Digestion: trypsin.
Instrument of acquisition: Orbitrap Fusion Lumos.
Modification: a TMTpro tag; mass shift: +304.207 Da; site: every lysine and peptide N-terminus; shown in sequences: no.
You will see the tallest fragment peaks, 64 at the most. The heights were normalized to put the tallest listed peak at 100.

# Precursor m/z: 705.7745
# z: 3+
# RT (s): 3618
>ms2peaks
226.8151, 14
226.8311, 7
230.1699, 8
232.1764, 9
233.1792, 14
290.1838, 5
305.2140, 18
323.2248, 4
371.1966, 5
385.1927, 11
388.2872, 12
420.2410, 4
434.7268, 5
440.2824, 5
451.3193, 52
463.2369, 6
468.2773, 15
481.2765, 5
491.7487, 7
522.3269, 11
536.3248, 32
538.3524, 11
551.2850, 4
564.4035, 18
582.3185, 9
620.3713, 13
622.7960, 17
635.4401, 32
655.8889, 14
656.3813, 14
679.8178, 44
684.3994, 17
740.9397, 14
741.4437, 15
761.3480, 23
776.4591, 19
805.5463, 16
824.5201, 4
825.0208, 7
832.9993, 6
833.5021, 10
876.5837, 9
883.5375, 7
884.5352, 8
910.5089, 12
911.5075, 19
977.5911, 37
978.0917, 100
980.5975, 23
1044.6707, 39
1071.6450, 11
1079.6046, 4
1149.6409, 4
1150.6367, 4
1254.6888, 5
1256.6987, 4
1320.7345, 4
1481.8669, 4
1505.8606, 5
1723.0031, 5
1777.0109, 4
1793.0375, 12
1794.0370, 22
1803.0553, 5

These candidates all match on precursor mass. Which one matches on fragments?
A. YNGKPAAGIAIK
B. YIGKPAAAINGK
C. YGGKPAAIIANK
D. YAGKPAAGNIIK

A

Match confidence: confident
What each peak is: tag ion = 305.2140; a1 = 440.2824; y1 = 451.3193; b1 = 468.2773; internal PAAGIA = 481.2765; b4^2 = 536.3248; y2 = 564.4035; b2 = 582.3185; b6^2 = 620.3713; y3 = 635.4401; b7^2 = 655.8889; b8^2 = 684.3994; b9^2 = 740.9397; b9^2 M+1 = 741.4437; b10^2 = 776.4591; y5 = 805.5463; y11^2 = 824.5201; y11^2 M+1 = 825.0208; b11^2 = 832.9993; b11^2 M+1 = 833.5021; y6 = 876.5837; y8 = 1044.6707; b4 = 1071.6450